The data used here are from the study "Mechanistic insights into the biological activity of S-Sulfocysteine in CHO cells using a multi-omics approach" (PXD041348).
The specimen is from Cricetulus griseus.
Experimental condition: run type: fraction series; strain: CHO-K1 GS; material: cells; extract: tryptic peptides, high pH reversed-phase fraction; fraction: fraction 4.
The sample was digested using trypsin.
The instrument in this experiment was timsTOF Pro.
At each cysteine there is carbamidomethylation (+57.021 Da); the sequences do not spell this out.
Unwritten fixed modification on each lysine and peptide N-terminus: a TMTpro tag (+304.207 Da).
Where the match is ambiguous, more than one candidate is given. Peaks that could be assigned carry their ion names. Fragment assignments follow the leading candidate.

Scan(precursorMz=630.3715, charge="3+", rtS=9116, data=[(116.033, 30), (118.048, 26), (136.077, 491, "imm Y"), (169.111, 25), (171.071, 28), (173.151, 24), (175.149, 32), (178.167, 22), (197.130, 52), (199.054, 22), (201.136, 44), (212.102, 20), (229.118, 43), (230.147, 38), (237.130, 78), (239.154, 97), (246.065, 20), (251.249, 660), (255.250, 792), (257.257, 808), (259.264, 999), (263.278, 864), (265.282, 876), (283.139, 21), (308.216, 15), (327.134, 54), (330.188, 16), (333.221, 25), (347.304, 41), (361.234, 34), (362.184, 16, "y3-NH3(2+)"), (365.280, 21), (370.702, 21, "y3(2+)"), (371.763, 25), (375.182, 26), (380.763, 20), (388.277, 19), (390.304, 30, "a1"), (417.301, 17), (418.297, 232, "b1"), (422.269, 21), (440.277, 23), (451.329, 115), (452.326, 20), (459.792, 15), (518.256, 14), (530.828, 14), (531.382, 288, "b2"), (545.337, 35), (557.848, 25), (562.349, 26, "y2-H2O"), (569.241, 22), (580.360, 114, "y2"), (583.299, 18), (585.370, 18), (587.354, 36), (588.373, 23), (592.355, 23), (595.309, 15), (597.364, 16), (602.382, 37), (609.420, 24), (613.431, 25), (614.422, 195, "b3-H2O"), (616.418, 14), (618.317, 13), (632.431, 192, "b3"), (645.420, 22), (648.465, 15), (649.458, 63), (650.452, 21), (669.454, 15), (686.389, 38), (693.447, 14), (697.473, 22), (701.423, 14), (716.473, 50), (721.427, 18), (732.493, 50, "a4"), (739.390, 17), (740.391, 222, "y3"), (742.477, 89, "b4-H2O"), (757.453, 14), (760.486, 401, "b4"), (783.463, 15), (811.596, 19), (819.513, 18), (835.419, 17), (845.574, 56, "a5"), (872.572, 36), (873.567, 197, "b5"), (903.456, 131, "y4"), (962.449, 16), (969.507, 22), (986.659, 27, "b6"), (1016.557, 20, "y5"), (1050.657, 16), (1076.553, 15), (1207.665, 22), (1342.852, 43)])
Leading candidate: LLTQLLYCEK 99%
Chemical formula: C74[13C]14H147N15[15N]4O23S | Monoisotopic mass: 1888.0989 Da | Explained intensity: 28% | Backbone bonds with an ion: 8 of 9 | Order not fixed by the main ion series: E9-K10